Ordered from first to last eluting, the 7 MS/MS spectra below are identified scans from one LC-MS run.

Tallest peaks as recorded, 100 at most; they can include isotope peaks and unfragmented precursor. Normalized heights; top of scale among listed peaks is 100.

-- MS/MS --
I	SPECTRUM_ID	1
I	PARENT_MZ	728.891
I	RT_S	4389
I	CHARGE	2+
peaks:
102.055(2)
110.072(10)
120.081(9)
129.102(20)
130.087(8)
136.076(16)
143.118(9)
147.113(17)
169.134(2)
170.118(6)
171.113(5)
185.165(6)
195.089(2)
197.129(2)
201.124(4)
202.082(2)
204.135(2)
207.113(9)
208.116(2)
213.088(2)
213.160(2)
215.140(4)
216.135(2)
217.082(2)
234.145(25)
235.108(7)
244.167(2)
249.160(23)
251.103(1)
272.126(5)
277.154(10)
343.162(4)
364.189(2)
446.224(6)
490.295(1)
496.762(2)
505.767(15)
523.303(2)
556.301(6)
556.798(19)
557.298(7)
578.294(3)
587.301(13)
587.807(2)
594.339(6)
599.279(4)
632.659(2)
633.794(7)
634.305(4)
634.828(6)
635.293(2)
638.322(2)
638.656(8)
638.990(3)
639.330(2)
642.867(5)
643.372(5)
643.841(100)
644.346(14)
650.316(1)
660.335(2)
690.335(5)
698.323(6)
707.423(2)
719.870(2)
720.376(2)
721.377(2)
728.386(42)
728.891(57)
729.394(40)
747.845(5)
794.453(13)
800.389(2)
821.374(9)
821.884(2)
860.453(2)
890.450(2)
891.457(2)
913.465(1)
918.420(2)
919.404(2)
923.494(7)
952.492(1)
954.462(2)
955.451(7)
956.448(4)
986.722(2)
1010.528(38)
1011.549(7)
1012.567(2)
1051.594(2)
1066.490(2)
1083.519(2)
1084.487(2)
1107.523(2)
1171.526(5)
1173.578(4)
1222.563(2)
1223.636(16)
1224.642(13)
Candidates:
#1 [Acetyl]-KLYSESLARYGK, 98%
Explained intensity: 57%
Backbone bonds with an ion: 10 of 11
Observed mass: 1455.767 Da
Order taken from the database: R9-Y10
Fragment assignments:
y1 147.113
y2 204.135
y4 523.303
y5 594.339
y6 707.423
y7 794.453
y8 923.494
y9 1010.528
y9 2+ 505.767
y10 1173.578
y10 2+ 587.301
y11 2+ 643.841
b1 171.113
y1-H2O 129.102
y1-NH3 130.087
y9-H2O 2+ 496.762
y10-H2O 2+ 578.294
y11-H2O 2+ 634.828
a1 143.118
p 2+ 728.891
SL internal 201.124
SE internal 217.082
LY-CO internal 249.160
YS internal 251.103
LY internal 277.154
LYS internal 364.189
immonium E 102.055
immonium Y 136.076
y10 2+ 13C 587.807
y11 2+ 13C 644.346
p 2+ 13C 729.394

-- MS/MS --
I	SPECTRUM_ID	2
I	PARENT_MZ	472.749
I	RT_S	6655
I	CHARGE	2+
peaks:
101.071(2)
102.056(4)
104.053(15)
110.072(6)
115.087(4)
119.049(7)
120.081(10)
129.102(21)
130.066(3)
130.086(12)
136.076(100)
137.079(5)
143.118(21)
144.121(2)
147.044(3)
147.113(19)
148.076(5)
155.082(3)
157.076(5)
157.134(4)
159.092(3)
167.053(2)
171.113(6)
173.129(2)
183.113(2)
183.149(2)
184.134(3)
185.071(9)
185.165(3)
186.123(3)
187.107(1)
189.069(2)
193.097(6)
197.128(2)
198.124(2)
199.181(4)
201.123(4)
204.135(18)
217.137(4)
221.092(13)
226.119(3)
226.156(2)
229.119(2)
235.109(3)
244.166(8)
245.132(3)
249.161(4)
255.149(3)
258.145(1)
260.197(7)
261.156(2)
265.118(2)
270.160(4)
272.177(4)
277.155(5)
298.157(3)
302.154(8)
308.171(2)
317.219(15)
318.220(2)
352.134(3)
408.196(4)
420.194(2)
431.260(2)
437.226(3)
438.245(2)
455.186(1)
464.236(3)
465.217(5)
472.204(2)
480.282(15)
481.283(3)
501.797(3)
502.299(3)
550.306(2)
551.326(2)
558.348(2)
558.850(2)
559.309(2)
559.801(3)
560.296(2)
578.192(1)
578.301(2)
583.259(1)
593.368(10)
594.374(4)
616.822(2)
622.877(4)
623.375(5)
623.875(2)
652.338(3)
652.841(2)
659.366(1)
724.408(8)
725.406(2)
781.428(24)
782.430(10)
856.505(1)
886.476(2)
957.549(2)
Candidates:
#1 YGMIYLGK, 99%
Explained intensity: 65%
Backbone bonds with an ion: 7 of 7
Observed mass: 943.483 Da
Order taken from the database: none
Fragment assignments:
y1 147.113
y2 204.135
y3 317.219
y4 480.282
y5 593.368
y6 724.408
y7 781.428
b2 221.092
b3 352.134
b4 465.217
y1-H2O 129.102
y1-NH3 130.086
y2-H2O 186.123
y2-NH3 187.107
a2 193.097
p-NH3 2+ 464.236
LG-CO internal 143.118
LG internal 171.113
GM internal 189.069
MI-CO internal 217.137
MI internal 245.132
IY-CO internal 249.161
IY internal 277.155
GMI internal 302.154
MIY internal 408.196
immonium M 104.053
immonium Y 136.076
immonium Y 13C 137.079
LG-CO internal 13C 144.121
y3 13C 318.220
y4 13C 481.283
y5 13C 594.374
y6 13C 725.406
y7 13C 782.430

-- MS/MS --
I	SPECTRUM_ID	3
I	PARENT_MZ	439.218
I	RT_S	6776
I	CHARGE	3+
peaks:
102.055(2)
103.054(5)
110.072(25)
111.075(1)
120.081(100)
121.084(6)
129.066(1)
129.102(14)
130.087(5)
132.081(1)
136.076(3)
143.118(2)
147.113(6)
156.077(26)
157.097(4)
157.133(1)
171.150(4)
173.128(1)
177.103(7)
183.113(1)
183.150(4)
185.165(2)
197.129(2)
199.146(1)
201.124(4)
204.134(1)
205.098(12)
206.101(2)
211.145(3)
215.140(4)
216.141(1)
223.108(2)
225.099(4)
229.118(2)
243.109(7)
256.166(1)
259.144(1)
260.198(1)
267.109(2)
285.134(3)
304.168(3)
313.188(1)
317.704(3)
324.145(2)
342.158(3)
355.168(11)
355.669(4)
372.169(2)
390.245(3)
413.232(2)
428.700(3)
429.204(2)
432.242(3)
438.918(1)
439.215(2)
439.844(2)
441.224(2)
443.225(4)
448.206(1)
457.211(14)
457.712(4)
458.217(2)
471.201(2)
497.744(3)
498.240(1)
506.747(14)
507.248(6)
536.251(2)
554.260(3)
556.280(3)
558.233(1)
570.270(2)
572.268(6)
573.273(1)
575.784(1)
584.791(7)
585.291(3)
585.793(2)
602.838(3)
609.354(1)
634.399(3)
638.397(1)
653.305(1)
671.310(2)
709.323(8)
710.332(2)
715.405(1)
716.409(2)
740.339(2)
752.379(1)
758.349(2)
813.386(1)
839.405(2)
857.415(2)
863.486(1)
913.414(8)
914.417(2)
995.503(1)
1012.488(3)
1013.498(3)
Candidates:
#1 FGVVGFHESLSH, 99%
Explained intensity: 79%
Backbone bonds with an ion: 10 of 11
Observed mass: 1314.632 Da
Order taken from the database: S9-L10
Fragment assignments:
y1 156.077
y2 243.109
y4 443.225
y5 572.268
y6 709.323
y6 2+ 355.168
y7 2+ 428.700
y8 913.414
y8 2+ 457.211
y9 1012.488
y9 2+ 506.747
y10 2+ 556.280
y11 2+ 584.791
b2 205.098
b3 304.168
y2-H2O 225.099
y5-H2O 554.260
y8-H2O 2+ 448.206
y9-H2O 2+ 497.744
y11-H2O 2+ 575.784
a2 177.103
GV-CO internal 129.102
GV internal 157.097
VV-CO internal 171.150
SL-CO internal 173.128
SL-H2O internal 183.113
VV internal 199.146
SL internal 201.124
GVV internal 256.166
HE internal 267.109
FH internal 285.134
GVVG internal 313.188
GFH internal 342.158
VGFH internal 441.224
GFHE internal 471.201
immonium E 102.055
immonium H 110.072
immonium F 120.081
immonium H 13C 111.075
immonium F 13C 121.084
b2 13C 206.101
y6 2+ 13C 355.669
y7 2+ 13C 429.204
y8 2+ 13C 457.712
y8 2+ 13C2 458.217
y9 2+ 13C 507.248
y5 13C 573.273
y11 2+ 13C 585.291
y11 2+ 13C2 585.793
y6 13C 710.332
y8 13C 914.417
y9 13C 1013.498

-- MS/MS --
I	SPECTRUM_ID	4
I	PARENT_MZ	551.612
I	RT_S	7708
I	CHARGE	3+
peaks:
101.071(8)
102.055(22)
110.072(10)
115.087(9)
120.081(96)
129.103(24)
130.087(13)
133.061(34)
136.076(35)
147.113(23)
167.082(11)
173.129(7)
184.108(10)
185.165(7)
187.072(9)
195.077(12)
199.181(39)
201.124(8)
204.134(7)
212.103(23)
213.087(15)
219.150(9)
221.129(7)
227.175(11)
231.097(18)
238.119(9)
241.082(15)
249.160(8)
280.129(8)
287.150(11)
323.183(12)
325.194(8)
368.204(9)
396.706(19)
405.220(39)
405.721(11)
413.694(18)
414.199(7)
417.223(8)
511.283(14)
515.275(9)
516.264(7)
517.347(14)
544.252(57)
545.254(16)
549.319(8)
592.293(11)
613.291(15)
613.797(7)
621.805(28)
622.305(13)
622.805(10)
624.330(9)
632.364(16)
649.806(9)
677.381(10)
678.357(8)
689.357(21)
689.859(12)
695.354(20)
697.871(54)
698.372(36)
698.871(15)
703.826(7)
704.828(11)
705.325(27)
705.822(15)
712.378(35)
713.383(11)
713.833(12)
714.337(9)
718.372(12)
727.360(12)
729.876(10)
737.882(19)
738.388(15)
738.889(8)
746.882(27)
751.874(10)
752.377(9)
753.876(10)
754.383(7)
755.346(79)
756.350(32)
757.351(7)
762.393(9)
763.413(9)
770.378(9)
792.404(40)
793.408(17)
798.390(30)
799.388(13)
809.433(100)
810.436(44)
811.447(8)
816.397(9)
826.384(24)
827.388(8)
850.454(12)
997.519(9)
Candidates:
#1 EEFRPNAPYRIFN, 99%
Explained intensity: 64%
Backbone bonds with an ion: 8 of 12
Observed mass: 1651.814 Da
Order taken from the database: R4-A7, R10-I11
Fragment assignments:
y1 133.061
y2 280.129
y4 549.319
y5 712.378
y6 809.433
y6 2+ 405.220
y10 2+ 624.330
y11 2+ 697.871
y12 2+ 762.393
y5-NH3 695.354
y6-NH3 792.404
y6-NH3 2+ 396.706
y11-NH3 2+ 689.357
y12-NH3 2+ 753.876
b2-H2O 241.082
b4-H2O 544.252
b6-H2O 755.346
b7-H2O 826.384
b7-H2O 2+ 413.694
b10-H2O 2+ 621.805
b11-H2O 2+ 678.357
b12-H2O 2+ 751.874
a1 102.055
a2 231.097
PN-CO internal 184.108
PN internal 212.103
RPN internal 368.204
PYR internal 417.223
FRPN internal 515.275
PYRIF internal 677.381
immonium F 120.081
immonium Y 136.076
y6 2+ 13C 405.721
b7-H2O 2+ 13C 414.199
b4-H2O 13C 545.254
b10-H2O 2+ 13C 622.305
b10-H2O 2+ 13C2 622.805
y11-NH3 2+ 13C 689.859
y11 2+ 13C 698.372
y11 2+ 13C2 698.871
y5 13C 713.383
b12-H2O 2+ 13C 752.377
y12-NH3 2+ 13C 754.383
b6-H2O 13C 756.350
b6-H2O 13C2 757.351
y6-NH3 13C 793.408
y6 13C 810.436
b7-H2O 13C 827.388

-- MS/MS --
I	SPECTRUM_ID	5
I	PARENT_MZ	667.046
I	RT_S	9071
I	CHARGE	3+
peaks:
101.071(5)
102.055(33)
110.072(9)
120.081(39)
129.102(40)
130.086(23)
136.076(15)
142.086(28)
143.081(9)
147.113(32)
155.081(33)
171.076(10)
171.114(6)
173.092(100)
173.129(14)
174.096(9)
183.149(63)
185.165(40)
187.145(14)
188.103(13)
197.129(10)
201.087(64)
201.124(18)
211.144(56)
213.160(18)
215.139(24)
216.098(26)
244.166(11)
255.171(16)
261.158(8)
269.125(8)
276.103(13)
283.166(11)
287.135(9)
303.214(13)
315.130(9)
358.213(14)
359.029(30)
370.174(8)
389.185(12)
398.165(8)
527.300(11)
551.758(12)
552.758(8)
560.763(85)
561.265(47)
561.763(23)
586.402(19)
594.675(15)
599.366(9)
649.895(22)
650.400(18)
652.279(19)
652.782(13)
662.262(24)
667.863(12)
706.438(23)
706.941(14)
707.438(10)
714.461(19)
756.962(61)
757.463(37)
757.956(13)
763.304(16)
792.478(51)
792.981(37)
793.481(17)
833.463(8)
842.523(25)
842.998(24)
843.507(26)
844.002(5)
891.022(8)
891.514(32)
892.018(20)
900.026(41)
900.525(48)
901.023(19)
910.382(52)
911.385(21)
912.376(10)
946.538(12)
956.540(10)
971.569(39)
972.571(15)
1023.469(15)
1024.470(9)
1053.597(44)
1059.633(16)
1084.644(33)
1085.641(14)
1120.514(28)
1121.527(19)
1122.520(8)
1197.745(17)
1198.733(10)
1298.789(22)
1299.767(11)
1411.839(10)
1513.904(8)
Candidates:
#1 AENTATLTLLEQQGLIRK, 99%
Explained intensity: 48%
Backbone bonds with an ion: 14 of 17
Observed mass: 1998.116 Da
Order taken from the database: A1-E2, G14-I16
Fragment assignments:
y1 147.113
y2 303.214
y5 586.402
y6 714.461
y7 842.523
y8 971.569
y9 1084.644
y10 1197.745
y10 2+ 599.366
y11 1298.789
y11 2+ 649.895
y12 2+ 706.438
y13 2+ 756.962
y14 2+ 792.478
y15 2+ 842.998
y16 2+ 900.026
b2 201.087
b3 315.130
y1-H2O 129.102
y1-NH3 130.086
y16-H2O 2+ 891.022
y16-NH3 2+ 891.514
b4-H2O 398.165
a2 173.092
a3 287.135
immonium Q 101.071
immonium E 102.055
a2 13C 174.096
y11 2+ 13C 650.400
y12 2+ 13C 706.941
y12 2+ 13C2 707.438
y13 2+ 13C 757.463
y14 2+ 13C 792.981
y14 2+ 13C2 793.481
y15 2+ 13C 843.507
y15 2+ 13C2 844.002
y16-NH3 2+ 13C 892.018
y16 2+ 13C 900.525
y16 2+ 13C2 901.023
y8 13C 972.571
y9 13C 1085.641

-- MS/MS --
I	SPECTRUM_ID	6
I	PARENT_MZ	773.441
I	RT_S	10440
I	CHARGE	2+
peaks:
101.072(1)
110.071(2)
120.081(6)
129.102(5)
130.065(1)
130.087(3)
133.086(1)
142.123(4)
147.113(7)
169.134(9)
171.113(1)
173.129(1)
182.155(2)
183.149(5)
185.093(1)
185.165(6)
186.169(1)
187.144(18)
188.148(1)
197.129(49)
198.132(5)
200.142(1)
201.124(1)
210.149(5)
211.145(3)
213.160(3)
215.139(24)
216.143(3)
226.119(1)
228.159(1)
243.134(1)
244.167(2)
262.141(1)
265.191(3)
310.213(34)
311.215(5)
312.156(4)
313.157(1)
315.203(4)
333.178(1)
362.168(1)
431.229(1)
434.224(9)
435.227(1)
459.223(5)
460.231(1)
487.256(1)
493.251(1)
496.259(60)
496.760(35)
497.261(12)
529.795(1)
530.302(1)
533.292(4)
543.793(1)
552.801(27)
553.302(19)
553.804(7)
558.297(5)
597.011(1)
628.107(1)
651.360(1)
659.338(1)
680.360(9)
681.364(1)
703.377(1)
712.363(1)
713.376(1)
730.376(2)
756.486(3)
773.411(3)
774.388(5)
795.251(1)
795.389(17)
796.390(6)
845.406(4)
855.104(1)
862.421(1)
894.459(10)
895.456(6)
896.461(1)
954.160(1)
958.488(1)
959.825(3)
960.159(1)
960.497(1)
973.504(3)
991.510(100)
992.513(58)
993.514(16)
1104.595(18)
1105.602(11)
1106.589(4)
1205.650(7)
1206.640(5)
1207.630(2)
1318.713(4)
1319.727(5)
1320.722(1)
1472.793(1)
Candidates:
#1 VKITLPVDFVTADK, 90%
Explained intensity: 86%
Backbone bonds with an ion: 12 of 13
Observed mass: 1544.867 Da
Order taken from the database: V1-K2
Fragment assignments:
y1 147.113
y2 262.141
y3 333.178
y4 434.224
y5 533.292
y6 680.360
y7 795.389
y8 894.459
y9 991.510
y9 2+ 496.259
y10 1104.595
y10 2+ 552.801
y11 1205.650
y12 1318.713
y1-H2O 129.102
y1-NH3 130.087
y9-H2O 973.504
y9-H2O 2+ 487.256
y10-H2O 2+ 543.793
y12-NH3 2+ 651.360
b2-NH3 211.145
PV-CO internal 169.134
VT-CO internal 173.129
IT-CO internal 187.144
PV internal 197.129
VT internal 201.124
IT internal 215.139
LPV internal 310.213
PVD internal 312.156
PVDF internal 459.223
PVDFVT internal 659.338
immonium F 120.081
IT-CO internal 13C 188.148
PV internal 13C 198.132
IT internal 13C 216.143
LPV internal 13C 311.215
PVD internal 13C 313.157
y4 13C 435.227
y9 2+ 13C 496.760
y9 2+ 13C2 497.261
y10 2+ 13C 553.302
y10 2+ 13C2 553.804
y6 13C 681.364
y7 13C 796.390
y8 13C 895.456
y8 13C2 896.461
y9 13C 992.513
y9 13C2 993.514
y10 13C 1105.602
y12 13C 1319.727
y12 13C2 1320.722

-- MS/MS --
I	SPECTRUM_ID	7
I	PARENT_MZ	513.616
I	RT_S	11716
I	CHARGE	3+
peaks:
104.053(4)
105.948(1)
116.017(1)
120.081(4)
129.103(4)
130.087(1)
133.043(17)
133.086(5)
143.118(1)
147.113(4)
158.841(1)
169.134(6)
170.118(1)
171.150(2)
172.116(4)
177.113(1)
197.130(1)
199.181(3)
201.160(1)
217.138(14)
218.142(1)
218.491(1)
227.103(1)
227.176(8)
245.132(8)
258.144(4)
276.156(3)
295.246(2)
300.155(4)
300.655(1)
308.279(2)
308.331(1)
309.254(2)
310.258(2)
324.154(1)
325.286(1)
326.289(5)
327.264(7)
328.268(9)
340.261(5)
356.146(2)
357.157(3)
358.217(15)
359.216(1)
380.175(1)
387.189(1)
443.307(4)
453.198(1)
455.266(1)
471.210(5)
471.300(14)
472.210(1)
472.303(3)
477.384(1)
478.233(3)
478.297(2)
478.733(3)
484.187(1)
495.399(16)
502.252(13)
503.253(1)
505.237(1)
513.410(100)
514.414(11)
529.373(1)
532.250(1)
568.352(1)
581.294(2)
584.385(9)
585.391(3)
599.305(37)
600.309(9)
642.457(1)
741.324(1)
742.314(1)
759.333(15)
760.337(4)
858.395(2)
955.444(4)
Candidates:
#1 MILLLPVC[Carbamidomethyl]PPEEK, 99%
Explained intensity: 55%
Backbone bonds with an ion: 10 of 12
Observed mass: 1537.826 Da
Order taken from the database: M1-I2, P10-E11
Fragment assignments:
y1 147.113
y2 276.156
y4 502.252
y5 599.305
y5 2+ 300.155
y6 759.333
y6 2+ 380.175
y7 858.395
y8 2+ 478.233
b2 245.132
b3 358.217
b4 471.300
b5 584.385
y1-H2O 129.103
y1-NH3 130.087
y2-H2O 258.144
y3-H2O 387.189
y5-H2O 581.294
y6-H2O 741.324
y6-NH3 742.314
a2 217.138
a4 443.307
PV-CO internal 169.134
PV internal 197.130
IL-CO internal 199.181
PE internal 227.103
IL internal 227.176
PPE internal 324.154
ILL internal 340.261
PEE internal 356.146
PVC[Carbamidomethyl] internal 357.157
PPEE internal 453.198
C[Carbamidomethyl]PPE internal 484.187
immonium M 104.053
immonium C(cam) 133.043
a2 13C 218.142
y5 2+ 13C 300.655
b4 13C 472.303
y8 2+ 13C 478.733
y4 13C 503.253
b5 13C 585.391
y5 13C 600.309
y6 13C 760.337

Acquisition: Source organism: Homo sapiens. Sample conditions: method: Q Exactive, LC-MS/MS. Fragmentation method: HCD.